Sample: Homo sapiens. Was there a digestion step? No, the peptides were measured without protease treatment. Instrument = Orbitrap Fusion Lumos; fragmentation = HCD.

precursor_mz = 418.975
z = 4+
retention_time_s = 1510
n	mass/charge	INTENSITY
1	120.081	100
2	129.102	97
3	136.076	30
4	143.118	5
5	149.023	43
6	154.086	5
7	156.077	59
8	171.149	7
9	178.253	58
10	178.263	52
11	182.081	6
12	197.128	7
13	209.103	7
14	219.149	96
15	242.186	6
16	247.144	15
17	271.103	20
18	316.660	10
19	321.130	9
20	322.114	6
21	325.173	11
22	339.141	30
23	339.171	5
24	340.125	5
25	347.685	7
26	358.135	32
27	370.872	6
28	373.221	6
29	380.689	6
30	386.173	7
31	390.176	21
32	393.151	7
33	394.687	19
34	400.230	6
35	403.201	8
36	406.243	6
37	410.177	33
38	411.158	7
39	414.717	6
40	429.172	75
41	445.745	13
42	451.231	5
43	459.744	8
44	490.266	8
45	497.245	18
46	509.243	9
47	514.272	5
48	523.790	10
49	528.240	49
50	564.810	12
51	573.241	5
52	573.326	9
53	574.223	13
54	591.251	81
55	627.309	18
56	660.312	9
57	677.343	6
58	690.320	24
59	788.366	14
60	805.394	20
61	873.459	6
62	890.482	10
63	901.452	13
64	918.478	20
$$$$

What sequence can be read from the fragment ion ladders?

The neutral mass calculated from the precursor m/z 418.975 and charge 4+ is 1671.871 Da.

y series, reading in from the C-terminus, initial value water plus a proton (19.018):
y1 156.077: +137.059 = H
y2 271.103: +115.026 = D
y3 358.135: +87.032 = S
y4 429.172: +71.037 = A
y5 528.240: +99.068 = V
y6 627.309: +99.069 = V
Step from the last y ion to MH+: 1045.57 = a gap (residues unknown)

b series, reading in from the N-terminus, initial value a proton (1.007):
b? 400.230: +399.223 = a gap (residues unknown)
b? 514.272: +114.042 = N
b? 677.343: +163.071 = Y
b? 805.394: +128.051 = Q
b? 918.478: +113.084 = L/I

Joining the ladders at b 918.478 and y 627.309: 128.10 = K

Result: <399.223>NYQLKVVASDH, incomplete where a mass is shown. L stands for leucine or isoleucine, which have the same mass.

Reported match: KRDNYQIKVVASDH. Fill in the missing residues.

Gap 399.223 -> KRD (399.223)
Peptide mass: 1671.869 Da (calculated).

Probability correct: 0.99
Fragment matches:
- 136.076: immonium Y
- 156.077: y1
- 271.103: y2
- 339.171: b5++
- 340.125: y3-H2O
- 358.135: y3
- 394.687: b6-NH3++
- 400.230: b3
- 403.201: b6++
- 411.158: y4-H2O
- 414.717: p-NH3++++
- 429.172: y4
- 451.231: b7-NH3++
- 459.744: b7++
- 490.266: y9-NH3++
- 497.245: b4-NH3
- 514.272: b4
- 523.790: b8++
- 528.240: y5
- 564.810: b9-NH3++
- 573.326: b9++
- 627.309: y6
- 660.312: b5-NH3
- 677.343: b5
- 788.366: b6-NH3
- 805.394: b6
- 890.482: a7
- 901.452: b7-NH3
- 918.478: b7